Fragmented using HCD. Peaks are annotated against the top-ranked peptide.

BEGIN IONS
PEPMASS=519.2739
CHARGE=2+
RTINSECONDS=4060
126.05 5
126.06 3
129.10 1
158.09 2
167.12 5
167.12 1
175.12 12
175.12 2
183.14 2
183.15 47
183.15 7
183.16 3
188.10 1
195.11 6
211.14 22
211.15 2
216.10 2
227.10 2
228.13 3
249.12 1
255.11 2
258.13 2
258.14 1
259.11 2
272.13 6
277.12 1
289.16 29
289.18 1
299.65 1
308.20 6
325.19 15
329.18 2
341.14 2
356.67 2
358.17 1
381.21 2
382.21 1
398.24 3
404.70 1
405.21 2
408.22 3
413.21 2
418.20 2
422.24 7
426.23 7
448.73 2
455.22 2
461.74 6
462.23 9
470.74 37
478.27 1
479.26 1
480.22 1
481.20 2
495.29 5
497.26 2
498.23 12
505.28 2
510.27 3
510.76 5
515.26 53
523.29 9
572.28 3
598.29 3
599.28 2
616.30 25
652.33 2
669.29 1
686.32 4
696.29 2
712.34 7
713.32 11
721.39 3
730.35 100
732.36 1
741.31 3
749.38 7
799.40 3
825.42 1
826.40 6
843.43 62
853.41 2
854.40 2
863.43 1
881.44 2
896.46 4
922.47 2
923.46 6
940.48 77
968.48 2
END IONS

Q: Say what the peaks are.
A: 175.12 y1 +R, 289.16 y2 +N, 418.20 y3 +E, 515.26 y4 +P, 258.13 y4²⁺, 616.30 y5 +T, 730.35 y6 +N, 843.43 y7 +L, 940.48 y8 +P, 470.74 y8²⁺, 195.11 b2 +PP, 308.20 b3 +L, 422.24 b4 +N, 523.29 b5 +T, 749.38 b7 +PE, 863.43 b8 +N, 158.09 y1-NH3, 272.13 y2-NH3, 498.23 y4-NH3, 598.29 y5-H2O, 599.28 y5-NH3, 299.65 y5-H2O²⁺, 712.34 y6-H2O, 713.32 y6-NH3, 356.67 y6-H2O²⁺, 825.42 y7-H2O, 826.40 y7-NH3, 413.21 y7-H2O²⁺, 922.47 y8-H2O, 923.46 y8-NH3, 461.74 y8-H2O²⁺, 462.23 y8-NH3²⁺, 405.21 b4-NH3, 505.28 b5-H2O, 732.36 b7-NH3, 167.12 a2, 495.29 a5, 721.39 a7, 510.27 precursor-H2O²⁺, 510.76 precursor-NH3²⁺, 183.15 internal-PL-CO, 211.14 internal-PL, 216.10 internal-NT, 227.10 internal-PE, 228.13 internal-LN, 325.19 internal-PLN, 329.18 internal-LNT, 341.14 internal-PEN, 426.23 internal-PLNT, 652.33 internal-PLNTPE

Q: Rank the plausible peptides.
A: PPLNTPENR
Probability correct: 99%

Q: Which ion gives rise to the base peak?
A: For m/z 730.35, the assignment is y6: the last 6 residues (NTPENR), charge 1+.

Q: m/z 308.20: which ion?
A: The ion b3 accounts for m/z 308.20: the first 3 residues (PPL), charge 1+.

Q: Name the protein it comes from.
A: Actin-related protein 3 (ACTR3, P61158), residues 115 to 123 (not unique: other genes encoding it, 1).

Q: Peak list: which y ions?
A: y1, y2, y3, y4, y5, y6, y7 and y8.